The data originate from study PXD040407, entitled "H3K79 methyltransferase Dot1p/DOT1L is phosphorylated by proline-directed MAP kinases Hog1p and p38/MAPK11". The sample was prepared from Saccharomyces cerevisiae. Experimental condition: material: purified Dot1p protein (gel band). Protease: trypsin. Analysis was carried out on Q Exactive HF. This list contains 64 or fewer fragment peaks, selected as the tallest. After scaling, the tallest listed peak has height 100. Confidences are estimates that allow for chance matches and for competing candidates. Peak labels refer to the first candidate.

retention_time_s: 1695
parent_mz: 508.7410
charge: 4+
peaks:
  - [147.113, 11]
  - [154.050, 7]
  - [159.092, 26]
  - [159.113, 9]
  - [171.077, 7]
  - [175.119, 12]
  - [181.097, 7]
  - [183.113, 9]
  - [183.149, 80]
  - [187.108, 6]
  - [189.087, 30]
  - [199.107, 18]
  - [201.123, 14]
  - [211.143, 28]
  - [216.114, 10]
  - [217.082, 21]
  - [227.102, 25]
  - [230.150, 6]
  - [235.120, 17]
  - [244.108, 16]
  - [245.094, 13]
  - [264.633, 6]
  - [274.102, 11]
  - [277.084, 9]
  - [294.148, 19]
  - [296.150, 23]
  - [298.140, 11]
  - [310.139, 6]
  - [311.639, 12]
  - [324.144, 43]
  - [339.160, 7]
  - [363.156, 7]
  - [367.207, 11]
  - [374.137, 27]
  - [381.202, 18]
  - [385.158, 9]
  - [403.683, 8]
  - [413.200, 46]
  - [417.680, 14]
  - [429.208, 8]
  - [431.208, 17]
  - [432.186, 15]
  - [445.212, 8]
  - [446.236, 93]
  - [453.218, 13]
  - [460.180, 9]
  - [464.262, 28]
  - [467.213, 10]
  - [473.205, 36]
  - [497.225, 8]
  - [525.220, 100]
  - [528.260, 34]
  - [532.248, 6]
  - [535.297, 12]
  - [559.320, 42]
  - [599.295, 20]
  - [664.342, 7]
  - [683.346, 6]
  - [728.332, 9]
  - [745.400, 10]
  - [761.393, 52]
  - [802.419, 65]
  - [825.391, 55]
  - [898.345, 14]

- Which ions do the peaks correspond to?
  y1 = 147.113; imm. W = 159.092; y2-CH4SO = 230.150; y4 2+ = 264.633; y2 = 294.148; a2 = 296.150; internal PEA = 298.140; b5 2+ = 311.639; b2 = 324.144; y3-CH4SO = 367.207; internal PM[Oxidation]E = 374.137; y7-CH4SO 2+ = 381.202; b6 2+ = 385.158; y7 2+ = 413.200; y3 = 431.208; y4-CH4SO = 464.262; internal PM[Oxidation]EV = 473.205; a4 = 497.225; b4 = 525.220; y4 = 528.260; internal PEAPH = 532.248; y5-CH4SO = 535.297; y5 = 599.295; y6-CH4SO = 664.342; internal PM[Oxidation]EVPL = 683.346; y6 = 728.332; y7-CH4SO = 761.393; y7 = 825.391; b7 = 898.345

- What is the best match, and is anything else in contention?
  HWSNPM[Oxidation]EVPLPEAPHM[Oxidation]K
Confidence in the match: almost certain